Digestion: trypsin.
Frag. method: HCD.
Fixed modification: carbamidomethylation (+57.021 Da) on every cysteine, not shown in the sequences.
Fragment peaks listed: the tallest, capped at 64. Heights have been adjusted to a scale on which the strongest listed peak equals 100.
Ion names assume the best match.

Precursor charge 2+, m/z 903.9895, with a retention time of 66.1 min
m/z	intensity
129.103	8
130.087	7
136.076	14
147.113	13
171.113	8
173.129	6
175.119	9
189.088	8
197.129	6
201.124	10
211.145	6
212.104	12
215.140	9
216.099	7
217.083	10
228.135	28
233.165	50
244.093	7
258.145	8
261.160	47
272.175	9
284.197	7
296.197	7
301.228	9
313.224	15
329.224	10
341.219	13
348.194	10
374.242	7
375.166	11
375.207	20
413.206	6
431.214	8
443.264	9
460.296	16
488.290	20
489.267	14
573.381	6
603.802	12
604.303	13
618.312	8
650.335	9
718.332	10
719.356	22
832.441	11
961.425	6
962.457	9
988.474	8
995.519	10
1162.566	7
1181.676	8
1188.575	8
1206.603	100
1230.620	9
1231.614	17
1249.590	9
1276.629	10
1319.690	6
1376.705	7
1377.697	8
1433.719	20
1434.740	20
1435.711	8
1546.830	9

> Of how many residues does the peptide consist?
The peptide has 16 residues.

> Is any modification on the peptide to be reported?
No reportable modification.

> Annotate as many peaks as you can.
147.113	y1+
489.267	y4+
618.312	y5+
719.356	y6+
832.441	y7+
995.519	y8+
1206.603	y10+
603.802	y10++
1319.690	y11+
1376.705	y12+
1546.830	y14+
261.160	b2+
374.242	b3+
488.290	b5+
1433.719	b13+
129.103	y1-H2O+
130.087	y1-NH3+
1188.575	y10-H2O+
233.165	a2+
460.296	a5+
171.113	internal IG
197.129	internal LT-H2O
211.145	internal LP
212.104	internal PN
215.140	internal LT
216.099	internal DQ-CO
228.135	internal QV
244.093	internal DQ
341.219	internal IGGL
375.166	internal PNY
136.076	imm. Y
604.303	y10++ isotope
1377.697	y12+ isotope

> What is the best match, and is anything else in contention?
IFIGGLPNYLTEDQVK
Confidence: near certain, 99%

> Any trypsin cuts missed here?
None present.

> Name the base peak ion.
What appears at m/z 1206.603 is y10+, namely the last 10 residues (PNYLTEDQVK), charge 1+.

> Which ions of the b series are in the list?
b2, b3, b5 and b13.

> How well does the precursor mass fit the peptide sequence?
+4.5 ppm, based on a calculated m/z of 903.9855.